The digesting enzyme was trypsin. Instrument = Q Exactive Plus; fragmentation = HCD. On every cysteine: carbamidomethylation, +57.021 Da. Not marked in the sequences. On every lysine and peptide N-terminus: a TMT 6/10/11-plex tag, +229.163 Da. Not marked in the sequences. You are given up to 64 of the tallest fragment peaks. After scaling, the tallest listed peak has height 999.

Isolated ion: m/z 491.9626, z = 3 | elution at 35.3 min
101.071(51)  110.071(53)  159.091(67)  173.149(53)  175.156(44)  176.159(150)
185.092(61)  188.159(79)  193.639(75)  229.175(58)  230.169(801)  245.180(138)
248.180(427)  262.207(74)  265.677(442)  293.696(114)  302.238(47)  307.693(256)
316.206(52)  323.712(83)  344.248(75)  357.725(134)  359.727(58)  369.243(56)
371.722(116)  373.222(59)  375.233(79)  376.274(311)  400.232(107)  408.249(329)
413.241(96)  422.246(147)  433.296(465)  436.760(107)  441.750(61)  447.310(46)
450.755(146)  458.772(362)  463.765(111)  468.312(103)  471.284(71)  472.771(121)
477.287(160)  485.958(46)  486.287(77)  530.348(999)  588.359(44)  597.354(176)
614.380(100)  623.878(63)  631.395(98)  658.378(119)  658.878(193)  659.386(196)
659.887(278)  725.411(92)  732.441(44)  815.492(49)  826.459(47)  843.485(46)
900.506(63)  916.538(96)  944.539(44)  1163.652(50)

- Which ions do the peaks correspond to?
  376.274 y(1) +K | 433.296 y(2) +G | 530.348 y(3) +P | 265.677 y(3)(2+) | 631.395 y(4) +T | 732.441 y(5) +T | 193.639 b(1)(2+) +R | 614.380 b(3) +VE | 307.693 b(3)(2+) | 371.722 b(4)(2+) +Q | 843.485 b(5) +T | 422.246 b(5)(2+) | 944.539 b(6) +T | 472.771 b(6)(2+) | 468.312 b(2)-NH3 | 597.354 b(3)-NH3 | 725.411 b(4)-NH3 | 826.459 b(5)-NH3 | 413.241 b(5)-H2O(2+) | 463.765 b(6)-H2O(2+) | 815.492 a(5) | 916.538 a(6) | 485.958 precursor-H2O(3+) | 486.287 precursor-NH3(3+) | 101.071 Imm-Q | 230.169 whole tag

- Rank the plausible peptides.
  1) RVEQTTPGK, almost certain, 99%

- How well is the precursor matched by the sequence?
  Error -3.9 ppm vs. calculated m/z 491.9645.

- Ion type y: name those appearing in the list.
  y1, y2, y3, y4 and y5.